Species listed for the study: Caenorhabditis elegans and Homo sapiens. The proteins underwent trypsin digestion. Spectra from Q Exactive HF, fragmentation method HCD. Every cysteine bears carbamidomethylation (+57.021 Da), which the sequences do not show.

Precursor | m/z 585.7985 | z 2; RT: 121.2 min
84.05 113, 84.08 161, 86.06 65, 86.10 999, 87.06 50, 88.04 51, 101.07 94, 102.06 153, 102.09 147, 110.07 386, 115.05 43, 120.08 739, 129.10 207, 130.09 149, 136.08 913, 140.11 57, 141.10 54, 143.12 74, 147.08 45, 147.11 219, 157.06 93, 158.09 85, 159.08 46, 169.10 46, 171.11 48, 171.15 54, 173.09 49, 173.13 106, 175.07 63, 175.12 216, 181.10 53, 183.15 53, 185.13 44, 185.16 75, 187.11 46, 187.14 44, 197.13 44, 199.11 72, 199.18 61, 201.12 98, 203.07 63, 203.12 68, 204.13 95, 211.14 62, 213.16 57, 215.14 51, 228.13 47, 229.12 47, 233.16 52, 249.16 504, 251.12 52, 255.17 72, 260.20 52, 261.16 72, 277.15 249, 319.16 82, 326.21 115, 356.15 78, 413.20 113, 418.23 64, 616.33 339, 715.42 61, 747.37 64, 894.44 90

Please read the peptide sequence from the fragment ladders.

With m/z 585.7985 and charge 2+, the precursor has a neutral mass of 1169.582 Da.

y ladder, starting at 19.018 for water plus a proton, read from the C-terminus:
y1 147.11: +128.09 = K
y2 204.13: +57.02 = G
y3 319.16: +115.03 = D
y4 418.23: +99.07 = V
y6 616.33: +198.10 = a gap that could be P + T
y7 747.37: +131.04 = M
y8 894.44: +147.07 = F
Delta mass, final y ion to intact peptide (MH+): 276.15 = a gap that could be L/I + Y

Reading, N- to C-terminus: [gap 276.15]FM[gap 198.10]VDGK (unresolved stretches are given as masses).

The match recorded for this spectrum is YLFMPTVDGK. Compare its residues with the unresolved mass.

YL weighs 276.147, for the gap of 276.15.
PT weighs 198.100, for the gap of 198.10.
Whole peptide: calculated 1169.579 Da, measured 1169.582.

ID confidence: very strong
Assigned peaks:
- 84.08: immonium K-17
- 86.10: immonium L/I
- 88.04: immonium D
- 120.08: immonium F
- 129.10: y1-18
- 130.09: y1-17
- 136.08: immonium Y
- 147.11: y1
- 171.11: internal PT-28
- 173.13: internal TV-28
- 181.10: internal PT-18
- 187.11: y2-17
- 199.11: internal PT
- 201.12: internal TV
- 204.13: y2
- 233.16: internal LF-28
- 249.16: a2
- 261.16: internal LF
- 277.15: b2
- 319.16: y3
- 413.20: internal PTVD
- 418.23: y4
- 616.33: y6
- 747.37: y7
- 894.44: y8